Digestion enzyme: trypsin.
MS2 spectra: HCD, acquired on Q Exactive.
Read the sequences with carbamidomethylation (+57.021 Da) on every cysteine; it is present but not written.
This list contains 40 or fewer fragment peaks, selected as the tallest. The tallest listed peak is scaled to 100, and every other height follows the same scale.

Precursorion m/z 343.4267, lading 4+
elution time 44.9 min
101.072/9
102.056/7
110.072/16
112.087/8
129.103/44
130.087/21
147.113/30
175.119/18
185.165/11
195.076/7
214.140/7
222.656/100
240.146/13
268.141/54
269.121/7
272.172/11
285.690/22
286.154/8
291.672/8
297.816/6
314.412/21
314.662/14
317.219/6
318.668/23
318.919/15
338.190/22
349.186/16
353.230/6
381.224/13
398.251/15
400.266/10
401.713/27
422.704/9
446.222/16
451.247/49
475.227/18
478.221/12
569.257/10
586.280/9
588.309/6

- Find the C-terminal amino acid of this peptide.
  Lysine [K].

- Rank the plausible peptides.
  #1 ERLQM(+15.99)DHQAVK, 0.99

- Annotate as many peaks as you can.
  - imm(Q), 101.072
- a1, 102.056
- imm(H), 110.072
- imm(R-NH3), 112.087
- y1-H2O, 129.103
- y1-NH3, 130.087
- y1, 147.113
- b2-H2O, 268.141
- b2, 286.154
- y5++, 291.672
- y3, 317.219
- y6++, 349.186
- b3-H2O, 381.224
- internal RLQ, 398.251
- y7++, 422.704
- y8-NH3++, 478.221